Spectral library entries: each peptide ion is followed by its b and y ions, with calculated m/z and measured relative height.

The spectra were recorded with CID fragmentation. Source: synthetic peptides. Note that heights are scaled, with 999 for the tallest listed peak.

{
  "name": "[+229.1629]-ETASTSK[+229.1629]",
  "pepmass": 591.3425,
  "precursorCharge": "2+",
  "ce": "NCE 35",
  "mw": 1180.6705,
  "mz_values": [326.197, 359.213, 361.716, 376.276, 412.240, 460.260, 463.308, 531.298, 564.355, 618.330, 651.387, 719.377, 722.425, 806.409, 823.472],
  "intensity_values": [46, 615, 108, 461, 46, 492, 369, 707, 768, 230, 538, 200, 522, 215, 999],
  "label": ["y4^2", "b1", "y5^2", "y1", "y6^2", "b2", "y2", "b3", "y3", "b4", "y4", "b5", "y5", "b6", "y6"]
}

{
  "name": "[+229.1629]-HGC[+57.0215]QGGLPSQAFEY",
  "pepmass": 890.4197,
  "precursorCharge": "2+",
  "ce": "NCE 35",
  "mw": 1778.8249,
  "mz_values": [367.229, 458.192, 470.237, 562.279, 584.281, 626.309, 657.288, 661.827, 712.340, 735.362, 769.361, 799.883, 826.383, 841.373, 939.467, 954.457, 1036.520, 1068.500, 1123.552, 1251.610, 1322.647, 1413.610, 1469.716],
  "intensity_values": [30, 10, 30, 10, 20, 130, 10, 420, 60, 230, 30, 699, 70, 390, 999, 20, 20, 10, 50, 70, 70, 20, 10],
  "label": ["b1", "y3", "b7^2", "b9^2", "b3", "b10^2", "y5", "b11^2", "b4", "b12^2", "b5", "b13^2", "b6", "y7", "b7", "y8", "b8", "y10", "b9", "b10", "b11", "y13", "b12"]
}

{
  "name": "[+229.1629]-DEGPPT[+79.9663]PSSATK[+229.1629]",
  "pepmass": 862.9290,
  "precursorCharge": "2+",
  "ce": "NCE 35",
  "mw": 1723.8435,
  "mz_values": [345.197, 376.276, 474.240, 477.323, 531.261, 548.361, 549.276, 626.313, 628.314, 635.393, 690.834, 722.425, 725.367, 819.477, 906.381, 1000.491, 1097.544, 1177.498, 1194.597, 1248.535, 1251.618, 1349.582, 1380.661],
  "intensity_values": [110, 100, 210, 30, 130, 60, 20, 20, 30, 60, 10, 20, 10, 999, 20, 10, 30, 10, 60, 10, 120, 10, 10],
  "label": ["b1", "y1", "b2", "y2", "b3", "y3", "y8^2", "y10^2", "b4", "y4", "y11^2", "y5", "b5", "y6", "b6", "y7", "y8", "b9", "y9", "b10", "y10", "b11", "y11"]
}

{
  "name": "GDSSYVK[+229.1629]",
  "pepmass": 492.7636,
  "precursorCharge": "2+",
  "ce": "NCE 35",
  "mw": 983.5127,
  "mz_values": [260.088, 347.120, 363.223, 376.276, 406.739, 464.253, 475.344, 510.183, 609.251, 638.407, 725.440, 812.472],
  "intensity_values": [10, 30, 20, 569, 70, 40, 999, 220, 250, 140, 30, 10],
  "label": ["b3", "b4", "y4^2", "y1", "y5^2", "y6^2", "y2", "b5", "b6", "y3", "y4", "y5"]
}

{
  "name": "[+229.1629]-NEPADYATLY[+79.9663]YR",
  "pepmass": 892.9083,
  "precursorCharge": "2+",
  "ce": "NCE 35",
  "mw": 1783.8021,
  "mz_values": [338.182, 344.213, 433.694, 473.256, 570.308, 581.212, 641.346, 694.296, 721.305, 756.373, 795.344, 866.381, 919.436, 990.473, 1029.444, 1091.521, 1144.471, 1204.605, 1215.508, 1312.561, 1441.604, 1447.634, 1610.698],
  "intensity_values": [30, 110, 30, 420, 20, 120, 60, 90, 20, 999, 120, 140, 110, 120, 879, 90, 70, 80, 40, 440, 20, 30, 40],
  "label": ["y2", "b1", "y6^2", "b2", "b3", "y3", "b4", "y4", "y11^2", "b5", "y5", "y6", "b6", "b7", "y7", "b8", "y8", "b9", "y9", "y10", "y11", "b10", "b11"]
}

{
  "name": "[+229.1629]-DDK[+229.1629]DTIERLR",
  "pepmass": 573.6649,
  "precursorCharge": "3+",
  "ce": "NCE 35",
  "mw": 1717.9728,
  "mz_values": [175.119, 222.656, 288.203, 343.719, 345.197, 394.243, 409.245, 444.304, 451.756, 460.224, 466.758, 517.282, 630.385, 638.345, 686.431, 687.899, 716.396, 772.938, 787.478, 932.509],
  "intensity_values": [64, 64, 64, 32, 483, 838, 64, 161, 129, 516, 999, 129, 806, 354, 97, 677, 193, 677, 387, 322],
  "label": ["y1", "y3^2", "y2", "y5^2", "b1", "y6^2", "b3^2", "y3", "y7^2", "b2", "b4^2", "b5^2", "y8^2", "b7^2", "y5", "y9^2", "b8^2", "b9^2", "y6", "b4"]
}

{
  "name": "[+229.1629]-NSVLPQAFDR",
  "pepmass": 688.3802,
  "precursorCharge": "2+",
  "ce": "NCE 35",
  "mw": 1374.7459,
  "mz_values": [290.146, 344.213, 431.245, 437.214, 473.261, 508.251, 516.777, 530.314, 636.310, 643.398, 733.363, 740.450, 846.447, 868.509, 939.546, 945.515, 1032.547, 1086.615, 1201.641],
  "intensity_values": [10, 170, 230, 10, 50, 50, 10, 480, 40, 999, 500, 20, 250, 120, 110, 140, 190, 50, 340],
  "label": ["y2", "b1", "b2", "y3", "y8^2", "y4", "y9^2", "b3", "y5", "b4", "y6", "b5", "y7", "b6", "b7", "y8", "y9", "b8", "b9"]
}

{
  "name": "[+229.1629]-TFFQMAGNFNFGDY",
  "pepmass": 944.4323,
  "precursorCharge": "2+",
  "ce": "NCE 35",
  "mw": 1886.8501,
  "mz_values": [331.218, 354.130, 478.286, 501.198, 615.241, 625.355, 753.413, 762.309, 876.352, 884.454, 933.374, 955.491, 1004.411, 1012.512, 1126.555, 1135.451, 1263.510, 1273.624, 1387.667, 1410.578, 1534.735],
  "intensity_values": [30, 30, 151, 272, 363, 272, 696, 393, 212, 969, 242, 999, 454, 303, 696, 303, 151, 787, 424, 61, 121],
  "label": ["b1", "y3", "b2", "y4", "y5", "b3", "b4", "y6", "y7", "b5", "y8", "b6", "y9", "b7", "b8", "y10", "y11", "b9", "b10", "y12", "b11"]
}

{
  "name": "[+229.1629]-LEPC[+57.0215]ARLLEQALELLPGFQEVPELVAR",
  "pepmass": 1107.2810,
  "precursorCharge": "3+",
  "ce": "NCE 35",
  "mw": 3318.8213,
  "mz_values": [458.309, 472.297, 656.368, 671.362, 684.404, 720.398, 727.904, 755.916, 783.472, 784.446, 812.458, 876.979, 912.515, 933.521, 990.063, 1038.590, 1040.573, 1067.101, 1069.603, 1140.635, 1187.642, 1204.664, 1244.663, 1269.185, 1311.729, 1318.720, 1341.716, 1424.773, 1431.767, 1454.800, 1489.294, 1537.844, 1567.884, 1573.362, 1623.909, 1696.927, 1752.952, 1866.036, 1979.120],
  "intensity_values": [20, 40, 40, 140, 120, 30, 30, 60, 60, 20, 100, 480, 40, 599, 709, 30, 70, 20, 10, 10, 30, 30, 50, 80, 10, 140, 999, 150, 40, 80, 40, 20, 50, 20, 10, 30, 20, 20, 120],
  "label": ["y4", "b2", "b9^2", "y12^2", "y6", "b10^2", "y13^2", "b11^2", "y7", "y14^2", "b12^2", "b13^2", "y8", "b14^2", "b15^2", "b16^2", "y9", "b17^2", "b7", "b18^2", "y10", "b19^2", "y11", "b20^2", "b9", "b21^2", "y12", "y25^2", "b23^2", "y13", "y26^2", "b25^2", "y14", "b26^2", "b12", "y15", "b13", "b14", "b15"]
}

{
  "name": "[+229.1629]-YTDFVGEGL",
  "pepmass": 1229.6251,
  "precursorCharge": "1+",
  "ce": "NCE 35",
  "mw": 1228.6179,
  "mz_values": [393.234, 494.281, 609.308, 756.377, 837.399, 855.445, 912.466, 1041.509, 1098.531],
  "intensity_values": [60, 70, 899, 589, 20, 799, 300, 999, 300],
  "label": ["b1", "b2", "b3", "b4", "y8", "b5", "b6", "b7", "b8"]
}